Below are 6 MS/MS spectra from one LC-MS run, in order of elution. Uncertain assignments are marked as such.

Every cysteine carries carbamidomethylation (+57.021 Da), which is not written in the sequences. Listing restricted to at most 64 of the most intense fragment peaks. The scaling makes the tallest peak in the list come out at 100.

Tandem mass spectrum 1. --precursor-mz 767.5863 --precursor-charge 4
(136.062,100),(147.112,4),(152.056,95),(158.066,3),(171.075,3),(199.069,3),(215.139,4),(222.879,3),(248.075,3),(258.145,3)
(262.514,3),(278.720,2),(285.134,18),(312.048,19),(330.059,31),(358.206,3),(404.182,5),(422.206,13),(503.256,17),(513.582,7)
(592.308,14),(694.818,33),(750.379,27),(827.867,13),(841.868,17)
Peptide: HFHASQCPRPTS[+79.9663]PVSTDSNMSAAVM[+15.9949]QK
Assignment confidence: 60%
Competing matches: HFHAS[+79.9663]QCPRPTSPVSTDSNMSAAVM[+15.9949]QK (prob. 20%); HFHASQCPRPT[+79.9663]SPVSTDSNMSAAVM[+15.9949]QK (prob. 5%)
The fragments leave the site open.
Fragment assignments (first sequence):
(136.062,100) n/a,(147.112,4) y1,(152.056,95) n/a,(158.066,3) n/a,(171.075,3) n/a,(199.069,3) n/a,(215.139,4) n/a,(222.879,3) n/a,(248.075,3) n/a,(258.145,3) y2-NH3
(262.514,3) n/a,(278.720,2) n/a,(285.134,18) b2,(312.048,19) n/a,(330.059,31) n/a,(358.206,3) y3-CH4SO,(404.182,5) b3-H2O,(422.206,13) y3,(503.256,17) n/a,(513.582,7) n/a
(592.308,14) y5,(694.818,33) b12-H3PO4++,(750.379,27) y7,(827.867,13) n/a,(841.868,17) b14++

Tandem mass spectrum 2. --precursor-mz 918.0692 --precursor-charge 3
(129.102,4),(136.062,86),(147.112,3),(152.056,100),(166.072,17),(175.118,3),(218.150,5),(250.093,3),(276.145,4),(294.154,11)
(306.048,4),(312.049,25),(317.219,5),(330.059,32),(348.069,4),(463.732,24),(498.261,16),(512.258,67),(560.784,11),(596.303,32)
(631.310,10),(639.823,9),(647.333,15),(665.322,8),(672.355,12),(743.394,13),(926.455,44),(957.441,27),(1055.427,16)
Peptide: GVHIHQAGGS[+79.9663]PPASS[+79.9663]TSSSSLTNDVAK
Assignment confidence: 30%
Competing matches: GVHIHQAGGS[+79.9663]PPASSTSSS[+79.9663]SLTNDVAK (prob. 15%); GVHIHQAGGS[+79.9663]PPASSTSS[+79.9663]SSLTNDVAK (prob. 10%); GVHIHQAGGS[+79.9663]PPASSTS[+79.9663]SSSLTNDVAK (prob. 10%)
The fragments leave the site open.
Fragment assignments (first sequence):
(129.102,4) a2,(136.062,86) n/a,(147.112,3) y1,(152.056,100) n/a,(166.072,17) n/a,(175.118,3) n/a,(218.150,5) y2,(250.093,3) n/a,(276.145,4) b3-H2O,(294.154,11) b3
(306.048,4) n/a,(312.049,25) n/a,(317.219,5) y3,(330.059,32) n/a,(348.069,4) n/a,(463.732,24) b10-H3PO4++,(498.261,16) n/a,(512.258,67) b11-H3PO4++,(560.784,11) b12-H3PO4++,(596.303,32) b13-H3PO4++
(631.310,10) n/a,(639.823,9) b14-H3PO4++,(647.333,15) y6,(665.322,8) n/a,(672.355,12) b6,(743.394,13) b7,(926.455,44) b10-H3PO4,(957.441,27) n/a,(1055.427,16) n/a

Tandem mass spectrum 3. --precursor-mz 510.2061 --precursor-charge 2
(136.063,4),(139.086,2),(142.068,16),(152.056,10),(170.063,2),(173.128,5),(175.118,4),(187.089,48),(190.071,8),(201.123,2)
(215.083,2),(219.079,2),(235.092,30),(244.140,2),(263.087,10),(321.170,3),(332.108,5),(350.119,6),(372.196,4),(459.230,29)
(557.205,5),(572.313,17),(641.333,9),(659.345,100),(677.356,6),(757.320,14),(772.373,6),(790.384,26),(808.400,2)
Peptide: MMSLSQS[+79.9663]R
Assignment confidence: 95%
Competing matches: none
Fragment assignments:
(136.063,4) n/a,(139.086,2) n/a,(142.068,16) n/a,(152.056,10) n/a,(170.063,2) n/a,(173.128,5) internal-SL-CO,(175.118,4) y1,(187.089,48) n/a,(190.071,8) n/a,(201.123,2) internal-SL
(215.083,2) n/a,(219.079,2) internal-MS,(235.092,30) a2,(244.140,2) y2-H3PO4,(263.087,10) b2,(321.170,3) n/a,(332.108,5) b3-H2O,(350.119,6) b3,(372.196,4) y3-H3PO4,(459.230,29) y4-H3PO4
(557.205,5) y4,(572.313,17) y5-H3PO4,(641.333,9) n/a,(659.345,100) y6-H3PO4,(677.356,6) n/a,(757.320,14) y6,(772.373,6) n/a,(790.384,26) y7-H3PO4,(808.400,2) n/a

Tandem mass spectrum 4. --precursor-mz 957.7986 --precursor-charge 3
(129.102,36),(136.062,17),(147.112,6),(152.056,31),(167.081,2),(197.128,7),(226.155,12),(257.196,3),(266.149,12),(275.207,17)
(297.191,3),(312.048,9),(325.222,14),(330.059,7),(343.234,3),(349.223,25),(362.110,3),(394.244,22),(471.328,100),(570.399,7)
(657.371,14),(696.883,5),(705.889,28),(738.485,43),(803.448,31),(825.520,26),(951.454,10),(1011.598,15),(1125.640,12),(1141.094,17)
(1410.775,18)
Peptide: KPPAPPS[+79.9663]PVQSQS[+79.9663]PSTNWSPAVPVKK
Assignment confidence: 65%
Competing matches: KPPAPPS[+79.9663]PVQS[+79.9663]QSPSTNWSPAVPVKK (prob. 15%); KPPAPPSPVQS[+79.9663]QS[+79.9663]PSTNWSPAVPVKK (prob. 10%)
The fragments leave the site open.
Fragment assignments (first sequence):
(129.102,36) y1-H2O,(136.062,17) n/a,(147.112,6) y1,(152.056,31) n/a,(167.081,2) n/a,(197.128,7) internal-PV,(226.155,12) b2,(257.196,3) y2-H2O,(266.149,12) internal-PPA,(275.207,17) y2
(297.191,3) n/a,(312.048,9) n/a,(325.222,14) internal-PVK,(330.059,7) n/a,(343.234,3) n/a,(349.223,25) n/a,(362.110,3) internal-PPS[+79.9663],(394.244,22) b4,(471.328,100) y4,(570.399,7) y5
(657.371,14) n/a,(696.883,5) y13-H2O++,(705.889,28) y13++,(738.485,43) y7,(803.448,31) n/a,(825.520,26) y8,(951.454,10) n/a,(1011.598,15) y9,(1125.640,12) y10,(1141.094,17) n/a
(1410.775,18) y13

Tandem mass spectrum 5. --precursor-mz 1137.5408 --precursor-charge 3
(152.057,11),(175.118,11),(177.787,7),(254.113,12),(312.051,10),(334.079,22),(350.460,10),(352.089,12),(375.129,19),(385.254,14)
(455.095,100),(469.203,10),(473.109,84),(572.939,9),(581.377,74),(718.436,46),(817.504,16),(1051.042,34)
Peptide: S[+79.9663]PSMPSLNQTWPELNQSSEDTAIVHPVPIR
Assignment confidence: 35%
Competing matches: SPS[+79.9663]MPSLNQTWPELNQSSEDTAIVHPVPIR (prob. 15%)
The fragments leave the site open.
Fragment assignments (first sequence):
(152.057,11) n/a,(175.118,11) y1,(177.787,7) n/a,(254.113,12) b3-H3PO4,(312.051,10) n/a,(334.079,22) b3-H2O,(350.460,10) n/a,(352.089,12) b3,(375.129,19) n/a,(385.254,14) y3
(455.095,100) n/a,(469.203,10) n/a,(473.109,84) n/a,(572.939,9) n/a,(581.377,74) y5,(718.436,46) y6,(817.504,16) y7,(1051.042,34) n/a

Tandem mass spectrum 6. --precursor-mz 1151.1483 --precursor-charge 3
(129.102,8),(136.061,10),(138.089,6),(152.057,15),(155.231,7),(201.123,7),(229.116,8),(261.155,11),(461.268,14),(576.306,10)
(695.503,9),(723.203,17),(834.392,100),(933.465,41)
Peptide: LDLDSSTASFDPPSDMDS[+79.9663]EAEDLVGNSDSLNK
Assignment confidence: 10%
Competing matches: LDLDS[+79.9663]STASFDPPSDMDSEAEDLVGNSDSLNK (prob. 10%); LDLDSSTAS[+79.9663]FDPPSDMDSEAEDLVGNSDSLNK (prob. 10%); LDLDSSTASFDPPS[+79.9663]DMDSEAEDLVGNSDSLNK (prob. 10%)
The fragments leave the site open.
Fragment assignments (first sequence):
(129.102,8) y1-H2O,(136.061,10) n/a,(138.089,6) n/a,(152.057,15) n/a,(155.231,7) n/a,(201.123,7) a2,(229.116,8) b2,(261.155,11) y2,(461.268,14) y4,(576.306,10) y5
(695.503,9) n/a,(723.203,17) n/a,(834.392,100) y8,(933.465,41) y9

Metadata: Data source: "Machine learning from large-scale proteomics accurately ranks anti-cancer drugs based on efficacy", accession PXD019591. Organism of origin: Homo sapiens. Sample details: material: cancer cell line. Proteins were subjected to digestion with trypsin. The measurements were made on Q Exactive Plus.